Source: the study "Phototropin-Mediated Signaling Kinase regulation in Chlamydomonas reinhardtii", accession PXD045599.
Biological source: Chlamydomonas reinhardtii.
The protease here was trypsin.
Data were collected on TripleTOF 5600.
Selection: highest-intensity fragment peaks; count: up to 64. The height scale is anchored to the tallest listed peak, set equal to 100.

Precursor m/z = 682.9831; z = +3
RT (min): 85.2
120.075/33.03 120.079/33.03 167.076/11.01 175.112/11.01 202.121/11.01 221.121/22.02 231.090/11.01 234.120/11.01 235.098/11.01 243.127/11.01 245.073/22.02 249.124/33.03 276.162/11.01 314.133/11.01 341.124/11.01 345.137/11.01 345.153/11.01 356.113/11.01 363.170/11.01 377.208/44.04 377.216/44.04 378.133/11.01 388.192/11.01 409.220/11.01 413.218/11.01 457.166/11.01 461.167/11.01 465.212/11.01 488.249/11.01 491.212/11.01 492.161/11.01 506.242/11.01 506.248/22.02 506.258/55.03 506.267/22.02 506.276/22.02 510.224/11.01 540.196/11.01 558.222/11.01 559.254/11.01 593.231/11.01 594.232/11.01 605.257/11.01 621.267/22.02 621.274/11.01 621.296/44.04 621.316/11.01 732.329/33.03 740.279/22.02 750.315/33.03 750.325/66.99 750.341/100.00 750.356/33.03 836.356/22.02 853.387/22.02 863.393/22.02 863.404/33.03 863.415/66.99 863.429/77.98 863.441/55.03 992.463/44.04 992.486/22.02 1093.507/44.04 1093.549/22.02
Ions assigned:
y2 +TR 276.162
y3 +T 377.216
y4 +E 506.258
y5 +D 621.274
y6 +E 750.325
y7 +I 863.415
y8 +E 992.463
y9 +T 1093.507
b2 +FT 249.124
b3 +N 363.170
b6 +FDD 740.279
b7 +I 853.387
y4-H2O 488.249
y6-H2O 732.329
b3-H2O 345.153
b7-NH3 836.356
FDD internal 378.133
F immonium 120.079
Assignment: FTNFDDITTEIEDETTR
Confidence in the match: high, 99%
Modifications: none
Chemical formula: C87H131N21O36
Mass error: +10.2 ppm
Share of listed intensity explained: 37%
Bond coverage: 12 of 16
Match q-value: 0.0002
Protein: Dynamin-related GTPase (CHLRE_05g245950v5, A0A2K3DS62)
Taxon: Chlamydomonas reinhardtii
Stretches of unproven order: F1-T2, F4-D6, T16-R17